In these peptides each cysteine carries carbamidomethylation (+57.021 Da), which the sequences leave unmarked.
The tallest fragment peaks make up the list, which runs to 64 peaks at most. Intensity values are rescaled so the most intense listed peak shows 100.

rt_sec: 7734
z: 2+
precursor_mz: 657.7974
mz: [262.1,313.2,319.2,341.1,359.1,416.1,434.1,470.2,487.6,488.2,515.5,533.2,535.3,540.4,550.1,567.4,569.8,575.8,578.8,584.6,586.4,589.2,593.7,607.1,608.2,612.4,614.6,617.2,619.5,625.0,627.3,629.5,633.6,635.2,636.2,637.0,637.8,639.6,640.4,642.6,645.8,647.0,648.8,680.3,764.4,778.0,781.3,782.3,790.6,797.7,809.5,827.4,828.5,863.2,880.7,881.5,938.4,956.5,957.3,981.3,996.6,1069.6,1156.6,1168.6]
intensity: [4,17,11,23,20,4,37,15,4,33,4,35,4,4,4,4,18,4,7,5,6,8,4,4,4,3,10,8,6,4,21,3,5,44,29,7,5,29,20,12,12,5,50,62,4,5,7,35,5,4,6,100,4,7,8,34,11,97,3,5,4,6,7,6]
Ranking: {"(+43.01)-DSIEFFVDGDK": 0.90}
Modified residues: carbamylation on the N-terminus
Chemical formula: C58H83N13O22
Theoretical neutral mass: 1313.5776 Da
Error: +2.0 ppm
Bonds covered: 10 of 10
From protein: Putative transition state regulator Abh (abh, P39758)
Neutral mass: 1313.580 Da
Stretches of unproven order: none
Ion assignments: 262.1: y2, 319.2: y3, 341.1: b3-H2O, 359.1: b3, 416.1: y4-H2O, 434.1: y4, 470.2: b4-H2O, 488.2: b4, 533.2: y5, 535.3: y9++, 569.8: y10-H2O++, 578.8: y10++, 617.2: b5-H2O, 635.2: b5, 648.8: parent-H2O++, 680.3: y6, 764.4: b6-H2O, 782.3: b6, 809.5: y7-H2O, 827.4: y7, 828.5: y7 M+1, 881.5: b7, 938.4: y8-H2O, 956.5: y8, 996.6: b8, 1069.6: y9, 1156.6: y10, 1168.6: b10

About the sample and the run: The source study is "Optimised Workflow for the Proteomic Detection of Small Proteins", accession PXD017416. Sample from Bacillus subtilis subsp. subtilis str. 168. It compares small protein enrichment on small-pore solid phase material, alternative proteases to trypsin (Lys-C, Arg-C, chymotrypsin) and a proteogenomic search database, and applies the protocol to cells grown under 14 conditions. Sample conditions: strain: 168 trp+; material: cells; extract: Lys-C digest; method: LTQ Orbitrap Elite, CID. Enzyme used for proteolysis: trypsin. Ions fragmented via CID. Expect fragment mass errors of up to 0.5 m/z.